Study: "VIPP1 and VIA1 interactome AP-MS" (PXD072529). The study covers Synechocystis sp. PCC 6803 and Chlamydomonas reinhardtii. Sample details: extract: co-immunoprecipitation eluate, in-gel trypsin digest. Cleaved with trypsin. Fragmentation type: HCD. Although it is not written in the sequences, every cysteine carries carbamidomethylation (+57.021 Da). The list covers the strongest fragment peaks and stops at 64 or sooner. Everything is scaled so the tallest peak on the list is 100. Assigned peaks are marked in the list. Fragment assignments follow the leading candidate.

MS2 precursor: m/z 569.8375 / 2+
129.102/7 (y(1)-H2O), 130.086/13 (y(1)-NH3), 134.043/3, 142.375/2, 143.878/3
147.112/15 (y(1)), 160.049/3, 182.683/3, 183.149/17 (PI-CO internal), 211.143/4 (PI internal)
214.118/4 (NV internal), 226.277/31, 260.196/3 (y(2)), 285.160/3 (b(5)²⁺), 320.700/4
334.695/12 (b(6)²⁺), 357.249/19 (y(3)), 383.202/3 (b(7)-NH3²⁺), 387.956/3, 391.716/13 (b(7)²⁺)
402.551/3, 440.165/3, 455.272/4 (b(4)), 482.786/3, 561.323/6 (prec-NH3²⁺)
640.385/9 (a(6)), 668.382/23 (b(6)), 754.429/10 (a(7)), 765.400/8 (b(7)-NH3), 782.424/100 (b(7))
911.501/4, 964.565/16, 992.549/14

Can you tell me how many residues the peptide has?
Its length is 10 residues.

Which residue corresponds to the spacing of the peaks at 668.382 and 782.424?
They sit 114.042 apart, and that matches asparagine (N) (residue mass 114.043).

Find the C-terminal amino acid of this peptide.
Lysine, i.e. K.

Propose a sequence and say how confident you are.
1) RIGQNVNPIK	0.99

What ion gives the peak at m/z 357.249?
The peak at m/z 357.249 is the ion y(3), which here means the last 3 residues (PIK), charge 1+.

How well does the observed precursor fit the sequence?
Calculated m/z: 569.8382; error: -1.2 ppm.